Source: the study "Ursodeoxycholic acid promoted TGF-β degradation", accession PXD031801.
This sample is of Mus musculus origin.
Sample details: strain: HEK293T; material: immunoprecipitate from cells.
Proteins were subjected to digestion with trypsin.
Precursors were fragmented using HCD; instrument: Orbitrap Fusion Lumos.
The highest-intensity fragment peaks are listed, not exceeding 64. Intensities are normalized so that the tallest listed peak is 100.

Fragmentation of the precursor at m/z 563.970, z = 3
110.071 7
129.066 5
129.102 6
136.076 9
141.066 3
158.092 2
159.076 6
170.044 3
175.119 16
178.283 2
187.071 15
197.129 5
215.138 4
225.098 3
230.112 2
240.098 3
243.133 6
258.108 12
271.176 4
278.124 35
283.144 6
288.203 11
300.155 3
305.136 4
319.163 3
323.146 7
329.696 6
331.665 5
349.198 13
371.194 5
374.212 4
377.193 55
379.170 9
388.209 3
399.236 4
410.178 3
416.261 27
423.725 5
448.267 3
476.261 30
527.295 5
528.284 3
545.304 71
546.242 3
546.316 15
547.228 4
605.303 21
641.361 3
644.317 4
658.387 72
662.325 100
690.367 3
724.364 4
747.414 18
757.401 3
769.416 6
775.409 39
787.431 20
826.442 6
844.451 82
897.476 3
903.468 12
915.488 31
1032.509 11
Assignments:
175.119 → y1 +R
545.304 → y4 +IT[+27.9949]Q
658.387 → y5 +L
329.696 → y5^2
787.431 → y6 +E
844.451 → y7 +G
915.488 → y8 +A
775.409 → b7
388.209 → b7^2
423.725 → b8^2 +A
903.468 → b9 +G
1032.509 → b10 +E
158.092 → y1-17
527.295 → y4-18
641.361 → y5-17
769.416 → y6-18
826.442 → y7-18
897.476 → y8-18
757.401 → b7-18
747.414 → a7
129.066 → int(AG)
159.076 → int(DA-28)
187.071 → int(DA)
215.138 → int(EL-28)
230.112 → int(T[+27.9949]Q-28)
240.098 → int(T[+27.9949]Q-18)
243.133 → int(EL)
258.108 → int(T[+27.9949]Q)
300.155 → int(GEL)
371.194 → int(IT[+27.9949]Q)
Best match: SVVARFDAGELIT[+27.9949]QR [very low, 35%]